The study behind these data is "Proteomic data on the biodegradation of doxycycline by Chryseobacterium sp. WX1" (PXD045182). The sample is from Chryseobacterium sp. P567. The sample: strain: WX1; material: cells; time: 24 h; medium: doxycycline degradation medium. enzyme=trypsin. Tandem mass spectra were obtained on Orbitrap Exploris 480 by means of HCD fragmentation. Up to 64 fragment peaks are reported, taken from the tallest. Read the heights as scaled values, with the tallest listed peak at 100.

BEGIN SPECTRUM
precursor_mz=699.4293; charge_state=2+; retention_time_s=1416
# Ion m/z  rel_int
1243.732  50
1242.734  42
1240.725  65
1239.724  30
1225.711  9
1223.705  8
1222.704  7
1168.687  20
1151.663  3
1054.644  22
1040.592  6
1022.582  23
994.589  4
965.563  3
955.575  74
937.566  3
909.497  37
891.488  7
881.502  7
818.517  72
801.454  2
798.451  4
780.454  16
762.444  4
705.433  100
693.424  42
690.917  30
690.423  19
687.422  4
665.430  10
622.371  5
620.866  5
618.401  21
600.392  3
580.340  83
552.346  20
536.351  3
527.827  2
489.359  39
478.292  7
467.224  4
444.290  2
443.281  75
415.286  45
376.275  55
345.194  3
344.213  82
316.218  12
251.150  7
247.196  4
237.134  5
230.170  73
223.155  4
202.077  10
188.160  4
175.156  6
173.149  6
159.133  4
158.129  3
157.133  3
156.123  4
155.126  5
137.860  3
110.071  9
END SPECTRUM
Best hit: [TMT6plex]-NVHLSEIK[TMT6plex] (confidence 0.99)
Elemental formula: C57[13C]8H110N14[15N]2O17
Calculated mass: 1396.8444 Da
Precursor mass error: -0.2 ppm
Intensity explained: 76%
Cleavages seen: 7 of 7
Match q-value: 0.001
Order not fixed by the main ion series: none
Fragment assignments: 110.071 Imm-H | 223.155 HL-CO internal | 230.170 cleaved tag | 237.134 VH internal | 251.150 HL internal | 316.218 a1 | 344.213 b1 | 376.275 y1 | 415.286 a2 | 443.281 b2 | 467.224 HLSE internal | 478.292 y6++ | 489.359 y2 | 527.827 y7++ | 552.346 a3 | 580.340 b3 | 600.392 y3-H2O | 618.401 y3 | 665.430 a4 | 687.422 y4-H2O | 690.423 precursor-H2O++ | 690.917 precursor-NH3++ | 693.424 b4 | 705.433 y4 | 762.444 b5-H2O | 780.454 b5 | 818.517 y5 | 881.502 a6 | 891.488 b6-H2O | 909.497 b6 | 937.566 y6-H2O | 955.575 y6 | 994.589 a7 | 1022.582 b7 | 1054.644 y7